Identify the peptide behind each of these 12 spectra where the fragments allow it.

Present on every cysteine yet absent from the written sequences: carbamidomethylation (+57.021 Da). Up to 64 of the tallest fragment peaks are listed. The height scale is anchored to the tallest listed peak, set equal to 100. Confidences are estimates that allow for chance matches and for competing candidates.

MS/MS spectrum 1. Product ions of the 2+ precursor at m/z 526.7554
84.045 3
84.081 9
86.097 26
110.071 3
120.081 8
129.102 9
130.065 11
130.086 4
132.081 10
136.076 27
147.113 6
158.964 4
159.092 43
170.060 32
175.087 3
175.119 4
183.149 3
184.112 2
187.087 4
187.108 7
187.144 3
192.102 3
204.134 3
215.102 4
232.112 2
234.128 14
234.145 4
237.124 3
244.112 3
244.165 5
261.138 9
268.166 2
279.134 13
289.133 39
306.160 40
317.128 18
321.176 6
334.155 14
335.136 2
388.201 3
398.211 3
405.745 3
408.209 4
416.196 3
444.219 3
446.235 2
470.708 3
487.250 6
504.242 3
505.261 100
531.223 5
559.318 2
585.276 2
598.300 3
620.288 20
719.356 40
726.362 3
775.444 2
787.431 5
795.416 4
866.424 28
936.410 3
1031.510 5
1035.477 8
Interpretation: WFVDPSSSK (0.99)
From protein: Putative Copper resistance D domain protein (NCAV_1576, A0A2K5ASY5); Position in protein: 647-655; Neutral mass: 1051.496 Da; Termini: one end was not made by the enzyme; Residues the ladder does not order: none
Peak annotations:
84.081	immonium K-NH3
120.081	immonium F
129.102	y1-H2O
130.086	y1-NH3
147.113	y1
159.092	immonium W
187.108	VD-CO internal
215.102	VD internal
234.145	y2
306.160	a2
321.176	y3
334.155	b2
408.209	y4
487.250	y5-H2O
505.261	y5
620.288	y6
719.356	y7
866.424	y8

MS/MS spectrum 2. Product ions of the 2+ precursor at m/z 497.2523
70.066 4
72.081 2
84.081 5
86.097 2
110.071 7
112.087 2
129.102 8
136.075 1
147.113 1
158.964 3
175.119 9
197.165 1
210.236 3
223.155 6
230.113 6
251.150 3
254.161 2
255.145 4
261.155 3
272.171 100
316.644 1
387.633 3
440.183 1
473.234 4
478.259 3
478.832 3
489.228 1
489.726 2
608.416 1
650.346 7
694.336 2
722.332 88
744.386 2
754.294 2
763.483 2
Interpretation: unknown
Neutral mass: 992.490 Da

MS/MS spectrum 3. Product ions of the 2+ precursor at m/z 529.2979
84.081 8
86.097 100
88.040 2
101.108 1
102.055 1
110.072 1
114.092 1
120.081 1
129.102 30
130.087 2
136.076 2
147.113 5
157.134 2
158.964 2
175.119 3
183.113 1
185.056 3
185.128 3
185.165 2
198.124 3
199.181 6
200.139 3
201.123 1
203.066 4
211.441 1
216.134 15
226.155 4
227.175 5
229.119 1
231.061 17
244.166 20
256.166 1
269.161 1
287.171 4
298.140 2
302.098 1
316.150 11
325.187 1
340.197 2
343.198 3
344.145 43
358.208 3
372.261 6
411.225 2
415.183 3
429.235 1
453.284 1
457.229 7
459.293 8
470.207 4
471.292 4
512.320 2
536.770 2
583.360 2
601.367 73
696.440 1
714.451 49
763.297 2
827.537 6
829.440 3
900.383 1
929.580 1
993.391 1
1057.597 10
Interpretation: DDIIAASKPK (0.99)
From protein: Thermosome subunit (ths, A0A2K5AQY0); Position in protein: 520-529; Neutral mass: 1056.581 Da; Termini: one end was not made by the enzyme; Residues the ladder does not order: none
Peak annotations:
84.081	immonium K-NH3
86.097	immonium L/I
88.040	a1
101.108	immonium K
129.102	y1-H2O
130.087	y1-NH3
147.113	y1
157.134	IA-CO internal
185.128	IA internal
198.124	SK-H2O internal
199.181	II-CO internal
201.123	DI-CO internal
203.066	a2
216.134	SK internal
226.155	y2-H2O
227.175	II internal
229.119	DI internal
231.061	b2
244.166	y2
256.166	IAA internal
269.161	ASK-H2O internal
287.171	ASK internal
316.150	a3
343.198	IAAS internal
344.145	b3
358.208	AASK internal
372.261	y3
429.235	a4
457.229	b4
459.293	y4
512.320	y5-H2O
583.360	y6-H2O
601.367	y6
696.440	y7-H2O
714.451	y7
827.537	y8

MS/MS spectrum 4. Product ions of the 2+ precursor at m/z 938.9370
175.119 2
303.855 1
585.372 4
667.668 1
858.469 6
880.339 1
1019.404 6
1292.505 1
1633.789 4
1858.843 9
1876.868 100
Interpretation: NESGFYIADGSEPLTVR with a sodium ion in place of a proton (+21.982 Da); the site is not settled (0.40)
Neutral mass: 1875.859 Da
Peak annotations:
175.119	y1
585.372	y5
858.469	y8
1019.404	b9
1292.505	b12
1633.789	y15
1876.868	parent

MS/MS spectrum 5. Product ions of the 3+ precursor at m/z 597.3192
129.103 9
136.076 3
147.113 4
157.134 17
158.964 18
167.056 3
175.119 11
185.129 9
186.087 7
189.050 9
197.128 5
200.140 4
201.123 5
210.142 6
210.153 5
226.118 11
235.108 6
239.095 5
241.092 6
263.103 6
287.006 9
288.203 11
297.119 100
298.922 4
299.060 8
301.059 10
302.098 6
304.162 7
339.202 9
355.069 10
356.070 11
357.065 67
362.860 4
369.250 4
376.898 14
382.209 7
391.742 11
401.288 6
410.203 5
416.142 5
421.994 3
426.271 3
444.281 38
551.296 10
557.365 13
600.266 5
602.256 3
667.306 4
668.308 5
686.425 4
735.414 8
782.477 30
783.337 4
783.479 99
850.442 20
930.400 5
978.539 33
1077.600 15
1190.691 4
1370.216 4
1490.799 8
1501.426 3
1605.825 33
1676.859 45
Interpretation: IADDANLVKDALTQFR (0.99)
From protein: Peptide/opine/nickel ABC uptake transporter, substrate-binding protein (NCAV_0776, A0A2K5AQR5); Position in protein: 602-617; Neutral mass: 1788.936 Da; Termini: one end was not made by the enzyme; Residues the ladder does not order: D4-N6, A11-L12, T13-F15
Peak annotations:
157.134	a2
175.119	y1
185.129	b2
302.098	ADD internal
416.142	DDAN internal
551.296	y4
600.266	b6
735.414	y6
850.442	y7
978.539	y8
1077.600	y9
1190.691	y10
1490.799	y13
1605.825	y14
1676.859	y15

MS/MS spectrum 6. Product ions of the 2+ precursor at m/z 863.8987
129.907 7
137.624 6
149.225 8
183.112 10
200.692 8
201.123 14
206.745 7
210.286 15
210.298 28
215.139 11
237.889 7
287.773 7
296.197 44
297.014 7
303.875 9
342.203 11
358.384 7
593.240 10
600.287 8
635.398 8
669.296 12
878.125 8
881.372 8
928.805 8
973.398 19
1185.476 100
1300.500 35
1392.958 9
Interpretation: VTIIDPDANRDPDGND (0.90)
From protein: Putative Surface associated S-layer protein (NCAV_0187, A0A2K5AP30); Position in protein: 1020-1035; Neutral mass: 1725.783 Da; Termini: one end was not made by the enzyme; Residues the ladder does not order: V1-T2, P6-D7, A8-D16
Peak annotations:
183.112	b2-H2O
201.123	b2
215.139	TI internal
296.197	b3-H2O
342.203	IID internal
593.240	y11^2
669.296	PDANRD internal
973.398	y9
1185.476	y11
1300.500	y12

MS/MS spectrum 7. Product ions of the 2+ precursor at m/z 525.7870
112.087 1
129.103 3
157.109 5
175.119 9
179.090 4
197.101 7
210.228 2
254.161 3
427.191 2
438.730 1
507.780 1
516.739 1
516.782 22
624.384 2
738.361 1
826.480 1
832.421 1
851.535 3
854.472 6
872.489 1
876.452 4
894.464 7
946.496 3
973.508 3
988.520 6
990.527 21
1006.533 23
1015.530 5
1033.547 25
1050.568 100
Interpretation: RPLKETER and a sodium ion in place of a proton (+21.982 Da), position not fixed by the fragments (0.65)
Neutral mass: 1049.559 Da
Peak annotations:
112.087	immonium R-NH3
157.109	y1-H2O
175.119	y1
254.161	b2
427.191	y3
438.730	b7^2
516.782	parent-H2O^2
624.384	b5
876.452	b7
894.464	y7
1050.568	parent

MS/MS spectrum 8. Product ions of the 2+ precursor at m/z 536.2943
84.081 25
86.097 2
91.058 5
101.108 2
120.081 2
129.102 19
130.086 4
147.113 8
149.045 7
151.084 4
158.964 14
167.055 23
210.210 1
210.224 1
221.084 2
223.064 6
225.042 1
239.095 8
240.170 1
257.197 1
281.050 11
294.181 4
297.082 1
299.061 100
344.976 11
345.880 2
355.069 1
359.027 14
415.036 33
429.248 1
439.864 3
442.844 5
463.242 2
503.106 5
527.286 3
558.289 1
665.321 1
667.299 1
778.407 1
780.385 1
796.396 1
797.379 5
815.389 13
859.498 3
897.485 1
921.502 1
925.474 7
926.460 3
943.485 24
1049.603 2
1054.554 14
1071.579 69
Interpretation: KKQEEIFK plus a sodium ion in place of a proton (+21.982 Da), site not determined (0.90)
From protein: Uncharacterized protein (NCAV_1290, A0A2K5AS50); Position in protein: 52-59; Neutral mass: 1070.574 Da
Peak annotations:
84.081	immonium K-NH3
86.097	immonium L/I
101.108	a1
120.081	immonium F
129.102	y1-H2O
130.086	y1-NH3
147.113	y1
240.170	b2-NH3
257.197	b2
294.181	y2
463.242	b7^2
527.286	parent-H2O^2
558.289	y4
665.321	b5
778.407	b6
797.379	y6-H2O
815.389	y6
897.485	a7
925.474	b7
926.460	y7-NH3
943.485	y7
1071.579	parent

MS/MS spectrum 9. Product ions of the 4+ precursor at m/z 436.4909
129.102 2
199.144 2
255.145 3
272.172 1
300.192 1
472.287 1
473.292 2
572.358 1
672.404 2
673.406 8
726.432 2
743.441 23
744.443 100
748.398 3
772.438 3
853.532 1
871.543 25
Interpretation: none found
Neutral mass: 1741.934 Da

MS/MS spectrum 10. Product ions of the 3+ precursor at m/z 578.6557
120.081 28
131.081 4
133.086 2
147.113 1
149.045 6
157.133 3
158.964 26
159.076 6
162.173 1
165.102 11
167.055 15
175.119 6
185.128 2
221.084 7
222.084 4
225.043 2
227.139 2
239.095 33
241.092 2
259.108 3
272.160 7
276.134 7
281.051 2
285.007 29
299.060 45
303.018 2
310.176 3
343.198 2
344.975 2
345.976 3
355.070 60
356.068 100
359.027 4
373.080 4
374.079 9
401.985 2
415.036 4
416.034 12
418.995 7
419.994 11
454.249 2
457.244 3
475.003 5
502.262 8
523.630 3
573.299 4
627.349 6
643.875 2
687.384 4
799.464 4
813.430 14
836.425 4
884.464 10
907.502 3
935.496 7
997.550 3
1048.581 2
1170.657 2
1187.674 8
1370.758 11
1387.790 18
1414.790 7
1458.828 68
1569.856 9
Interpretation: no peptide assigned
Neutral mass: 1732.945 Da

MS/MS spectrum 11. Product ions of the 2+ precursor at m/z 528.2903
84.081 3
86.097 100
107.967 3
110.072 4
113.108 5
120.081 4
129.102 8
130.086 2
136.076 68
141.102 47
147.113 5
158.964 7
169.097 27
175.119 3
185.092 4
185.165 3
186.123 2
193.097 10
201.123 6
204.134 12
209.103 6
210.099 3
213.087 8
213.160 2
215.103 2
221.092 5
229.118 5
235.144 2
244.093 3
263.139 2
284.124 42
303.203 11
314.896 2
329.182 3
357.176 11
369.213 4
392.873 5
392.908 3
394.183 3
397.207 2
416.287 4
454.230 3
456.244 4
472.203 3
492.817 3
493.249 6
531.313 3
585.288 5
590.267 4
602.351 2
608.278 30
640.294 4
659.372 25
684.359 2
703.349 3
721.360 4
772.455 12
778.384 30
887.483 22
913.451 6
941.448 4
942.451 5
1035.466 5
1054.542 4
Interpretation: [+26.0157]-AADLGADLVGK (0.85)
From protein: K(+)-insensitive pyrophosphate-energized proton pump (hppA, A0A2K5AQX4); Position in protein: 177-187; Neutral mass: 1054.566 Da; Residues the ladder does not order: A1-A2
Peak annotations:
84.081	immonium K-NH3
86.097	immonium L/I
129.102	y1-H2O
130.086	y1-NH3
141.102	a2
147.113	y1
169.097	b2
185.165	LV-CO internal
186.123	y2-H2O
201.123	DL-CO internal
204.134	y2
213.160	LV internal
229.118	DL internal
244.093	GAD internal
284.124	b3
303.203	y3
357.176	ADLG internal
369.213	a4
397.207	b4
416.287	y4
454.230	b5
531.313	y5
602.351	y6
640.294	b7
659.372	y7
772.455	y8
887.483	y9

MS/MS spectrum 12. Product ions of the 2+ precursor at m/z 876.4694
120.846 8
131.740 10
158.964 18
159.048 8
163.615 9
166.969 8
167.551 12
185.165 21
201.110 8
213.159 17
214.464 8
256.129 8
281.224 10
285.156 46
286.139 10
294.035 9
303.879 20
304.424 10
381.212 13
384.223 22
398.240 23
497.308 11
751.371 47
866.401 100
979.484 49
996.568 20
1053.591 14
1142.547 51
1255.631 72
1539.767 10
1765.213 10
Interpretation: LVNGILYIN[+0.9840]GGQNFTK (0.90)
From protein: Hsp20/alpha crystallin family protein (NCAV_1122, A0A2K5ARS2); Position in protein: 112-127; Neutral mass: 1750.924 Da; Residues the ladder does not order: L1-V2, N3-G4, G10-K16
Peak annotations:
185.165	a2
213.159	b2
285.156	NGI internal
286.139	IN[+0.9840]G internal
384.223	b4
398.240	NGIL internal
497.308	b5
751.371	y7
866.401	y8
979.484	y9
1142.547	y10
1255.631	y11
1539.767	y14

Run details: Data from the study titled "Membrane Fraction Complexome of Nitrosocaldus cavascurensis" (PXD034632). Sample: Candidatus Nitrosocaldus cavascurensis. The sample was digested using trypsin. The instrument used was Q Exactive HF. Multiply charged fragments may be listed at their singly charged m/z, since the data were charge-deconvoluted.